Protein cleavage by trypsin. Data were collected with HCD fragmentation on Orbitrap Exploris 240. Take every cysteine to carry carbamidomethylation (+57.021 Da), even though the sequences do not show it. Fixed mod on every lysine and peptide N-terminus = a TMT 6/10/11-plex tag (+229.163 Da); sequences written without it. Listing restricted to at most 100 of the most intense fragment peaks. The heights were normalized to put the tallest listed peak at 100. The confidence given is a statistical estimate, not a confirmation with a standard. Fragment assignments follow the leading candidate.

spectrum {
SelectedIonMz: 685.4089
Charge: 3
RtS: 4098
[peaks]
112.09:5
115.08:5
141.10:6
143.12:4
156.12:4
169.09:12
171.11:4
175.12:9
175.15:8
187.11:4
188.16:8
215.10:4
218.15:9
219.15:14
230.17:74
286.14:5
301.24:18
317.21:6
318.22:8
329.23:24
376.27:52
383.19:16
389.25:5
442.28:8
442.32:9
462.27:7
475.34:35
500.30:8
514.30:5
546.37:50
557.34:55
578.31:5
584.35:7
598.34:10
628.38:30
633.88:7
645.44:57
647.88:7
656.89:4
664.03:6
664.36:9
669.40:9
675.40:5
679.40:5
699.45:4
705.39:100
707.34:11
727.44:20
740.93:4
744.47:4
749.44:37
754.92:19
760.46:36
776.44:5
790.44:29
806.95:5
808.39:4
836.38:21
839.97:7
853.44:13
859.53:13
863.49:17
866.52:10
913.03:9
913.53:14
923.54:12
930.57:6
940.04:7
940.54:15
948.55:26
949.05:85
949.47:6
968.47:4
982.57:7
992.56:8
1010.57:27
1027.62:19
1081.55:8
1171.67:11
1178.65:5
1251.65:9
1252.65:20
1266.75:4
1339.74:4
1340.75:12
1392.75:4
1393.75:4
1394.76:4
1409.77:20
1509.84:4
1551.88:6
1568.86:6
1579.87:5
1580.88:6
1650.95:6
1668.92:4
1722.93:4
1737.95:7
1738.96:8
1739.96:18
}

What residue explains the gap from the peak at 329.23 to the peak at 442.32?
The gap is 113.09, which matches leucine or isoleucine (L/I), residue mass 113.08.

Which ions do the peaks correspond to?
y1 376.27, y2 475.34, y3 546.37, y4 645.44, y5 760.46, y6 859.53, y7 930.57, y8 1027.62, y10 1171.67, y13++ 749.44, y14++ 806.95, y15++ 863.49, b1 329.23, b2 442.32, b3 557.34, b4 628.38, b5 727.44, b6++ 442.28, b8++ 514.30, b10++ 598.34, b11++ 647.88, b12 1409.77, b12++ 705.39, b13++ 754.92, b14 1579.87, b14++ 790.44, b15++ 839.97, y13-NH3++ 740.93, b6-NH3 866.52, b7-NH3 923.54, b7-NH3++ 462.27, b8-NH3 1010.57, b10-NH3 1178.65, b12-NH3 1392.75, a1 301.24, a5 699.45, a14 1551.88, parent-H2O+++ 679.40, internal-PA-CO 141.10, internal-AV-CO 143.12, internal-PA 169.09, internal-AV 171.11, internal-VD-CO 187.11, internal-VD 215.10, internal-DAV 286.14, internal-PAVD 383.19, immonium R-NH3 112.09, intact tag 230.17, b12-NH3 iso1 1393.75, b12-NH3 iso2 1394.76, b14 iso1 1580.88

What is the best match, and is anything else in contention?
VLDAVRGSPAVDVAVK (0.99)
Likely interfering peptide: FSNEEIAM[Oxidation]ATVTALRR (3+, m/z 685.36): y1 175.12, b3 578.31, b4 707.34, b5 836.38, b6 949.47